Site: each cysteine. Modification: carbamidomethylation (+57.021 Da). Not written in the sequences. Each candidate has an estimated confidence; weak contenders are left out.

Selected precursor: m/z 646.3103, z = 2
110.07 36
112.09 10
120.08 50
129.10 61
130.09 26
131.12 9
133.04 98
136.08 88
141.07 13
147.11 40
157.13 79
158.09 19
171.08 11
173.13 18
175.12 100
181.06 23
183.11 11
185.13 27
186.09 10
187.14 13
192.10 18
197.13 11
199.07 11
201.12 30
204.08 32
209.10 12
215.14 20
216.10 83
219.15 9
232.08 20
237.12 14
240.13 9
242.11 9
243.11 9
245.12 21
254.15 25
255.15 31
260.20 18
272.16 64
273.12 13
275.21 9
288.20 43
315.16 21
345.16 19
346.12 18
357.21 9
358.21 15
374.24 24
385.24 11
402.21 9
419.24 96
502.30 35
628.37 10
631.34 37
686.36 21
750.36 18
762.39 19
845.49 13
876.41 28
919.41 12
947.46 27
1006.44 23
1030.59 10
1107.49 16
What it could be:
1) ALCANMEGANLK, probability 99%
Molecular formula: C52H90N16O18S2; Intensity explained: 32%; Backbone bonds with an ion: 8 of 11; Observed mass: 1290.606 Da; Residues whose order the peaks leave open: A1-L2, A4-N5, G8-A9
Assignments:
129.10	y_1-H2O
130.09	y_1-NH3
133.04	immonium C(cam)
147.11	y_1
157.13	a_2
185.13	b_2
243.11	int. GAN
260.20	y_2
345.16	b_3
346.12	int. CAN
357.21	y_3-NH3
374.24	y_3
502.30	y_5
631.34	y_6
762.39	y_7
947.46	y_9
1107.49	y_10

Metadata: The study's record names Spodoptera frugiperda and Trichoplusia ni. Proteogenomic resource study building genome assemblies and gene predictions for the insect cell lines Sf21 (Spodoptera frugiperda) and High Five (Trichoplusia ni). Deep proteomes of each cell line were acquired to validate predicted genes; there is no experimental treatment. Experimental condition: strain: Sf21; material: cells; extract: tryptic peptides, high pH reversed-phase prefractionated; method: MaxQuant Andromeda peak list, HCD FTMS. Digestion enzyme: trypsin. The peak lists were processed by MaxQuant, which moves fragments of known charge to their 1+ m/z.